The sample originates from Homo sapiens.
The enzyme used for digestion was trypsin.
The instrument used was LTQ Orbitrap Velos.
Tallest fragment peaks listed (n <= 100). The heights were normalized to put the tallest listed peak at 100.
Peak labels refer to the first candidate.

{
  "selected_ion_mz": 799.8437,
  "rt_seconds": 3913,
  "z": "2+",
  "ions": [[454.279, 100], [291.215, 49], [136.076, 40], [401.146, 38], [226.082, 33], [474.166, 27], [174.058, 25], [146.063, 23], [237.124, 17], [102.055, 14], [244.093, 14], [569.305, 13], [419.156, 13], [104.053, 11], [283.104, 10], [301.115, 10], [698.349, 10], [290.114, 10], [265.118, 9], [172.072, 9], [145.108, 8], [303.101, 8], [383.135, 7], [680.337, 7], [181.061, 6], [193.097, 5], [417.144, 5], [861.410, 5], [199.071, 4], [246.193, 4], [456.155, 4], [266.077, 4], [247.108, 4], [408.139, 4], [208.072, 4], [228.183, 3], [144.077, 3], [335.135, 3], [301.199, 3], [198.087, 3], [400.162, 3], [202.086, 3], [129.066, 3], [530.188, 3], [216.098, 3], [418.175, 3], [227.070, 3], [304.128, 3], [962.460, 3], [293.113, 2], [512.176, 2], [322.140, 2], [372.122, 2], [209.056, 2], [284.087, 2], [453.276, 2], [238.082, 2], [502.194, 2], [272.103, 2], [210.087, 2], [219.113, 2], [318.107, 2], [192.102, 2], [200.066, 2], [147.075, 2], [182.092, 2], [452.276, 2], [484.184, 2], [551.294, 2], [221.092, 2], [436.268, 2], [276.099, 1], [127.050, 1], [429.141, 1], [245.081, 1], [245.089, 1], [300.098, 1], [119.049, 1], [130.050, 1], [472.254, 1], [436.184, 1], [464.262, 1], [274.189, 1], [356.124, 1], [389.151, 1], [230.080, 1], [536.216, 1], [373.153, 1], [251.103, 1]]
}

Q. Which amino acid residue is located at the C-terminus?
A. Lysine [K].

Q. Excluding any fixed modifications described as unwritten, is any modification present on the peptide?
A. Yep: acetylation on the N-terminus and an iTRAQ 4-plex tag on K11.

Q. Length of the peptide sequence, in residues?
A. The peptide has 11 residues.

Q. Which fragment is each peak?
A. 102.055 = immonium E | 104.053 = immonium M | 136.076 = immonium Y | 144.077 = internal-NG-CO | 145.108 = whole tag | 146.063 = a1 | 172.072 = internal-NG | 174.058 = b1 | 193.097 = internal-GY-CO | 216.098 = internal-EN-CO | 221.092 = internal-GY | 226.082 = internal-EN-H2O | 237.124 = internal-YT-CO | 244.093 = internal-EN | 247.108 = internal-YT-H2O | 265.118 = internal-YT | 274.189 = y1-NH3 | 283.104 = internal-ENG-H2O | 291.215 = y1 | 293.113 = internal-YE | 301.115 = internal-ENG | 303.101 = b2 | 304.128 = internal-GYT-H2O | 322.140 = internal-GYT | 335.135 = internal-NGY | 389.151 = a3 | 408.139 = internal-YED | 417.144 = b3 | 436.184 = internal-NGYT | 436.268 = y2-H2O | 454.279 = y2 | 456.155 = b4-H2O | 474.166 = b4 | 551.294 = y3-H2O | 569.305 = y3 | 680.337 = y4-H2O | 698.349 = y4 | 861.410 = y5 | 962.460 = y6

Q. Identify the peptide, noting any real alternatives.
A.
- (+42.01)-MENGYTYEDYK(+144.10) (99%)

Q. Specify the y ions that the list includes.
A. y1, y2, y3, y4, y5 and y6.

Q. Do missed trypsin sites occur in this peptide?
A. No.

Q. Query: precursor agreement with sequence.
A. A theoretical m/z of 799.8437 puts the error at 0.0 ppm.

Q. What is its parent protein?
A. Purine nucleoside phosphorylase (PNP, P00491), residues 1 to 11.